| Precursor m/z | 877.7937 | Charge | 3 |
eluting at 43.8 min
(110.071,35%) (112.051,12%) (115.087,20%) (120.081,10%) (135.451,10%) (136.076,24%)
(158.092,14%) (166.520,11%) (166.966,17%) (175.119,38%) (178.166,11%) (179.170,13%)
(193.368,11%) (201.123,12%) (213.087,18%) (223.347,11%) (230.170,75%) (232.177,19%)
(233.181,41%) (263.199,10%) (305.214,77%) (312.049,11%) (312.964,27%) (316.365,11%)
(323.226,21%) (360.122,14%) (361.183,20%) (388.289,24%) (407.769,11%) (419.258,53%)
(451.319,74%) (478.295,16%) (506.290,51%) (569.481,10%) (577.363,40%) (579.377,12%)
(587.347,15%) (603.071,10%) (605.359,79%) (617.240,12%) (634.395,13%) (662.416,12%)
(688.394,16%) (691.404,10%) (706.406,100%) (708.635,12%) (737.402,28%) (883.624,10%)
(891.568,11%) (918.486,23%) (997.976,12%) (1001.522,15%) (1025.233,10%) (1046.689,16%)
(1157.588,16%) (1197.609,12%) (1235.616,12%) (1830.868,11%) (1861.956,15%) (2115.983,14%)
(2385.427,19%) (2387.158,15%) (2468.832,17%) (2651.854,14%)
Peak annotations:
y1	451.319
y2	883.624
y3	1046.689
b1	419.258
b2	506.290
b3	605.359
b4	706.406
b6	918.486
b3-H2O	587.347
b4-H2O	688.394
a2	478.295
a3	577.363
imm Y	136.076
cleaved tag	305.214
Best match: [TMTpro]-NSVTPDMMEEM[Oxidation]YK[TMTpro]K[TMTpro] (0.35) / [TMTpro]-NSVTPDM[Oxidation]MEEMYK[TMTpro]K[TMTpro] (0.35) / [TMTpro]-NSVTPDMM[Oxidation]EEMYK[TMTpro]K[TMTpro] (0.30)
Taxon: Homo sapiens

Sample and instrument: Taxonomy: Homo sapiens. Conditions of this sample: strain: LNCaP; material: nuclear lysate. The peptides come from proteins digested with trypsin. Instrument: Orbitrap Exploris 480, HCD.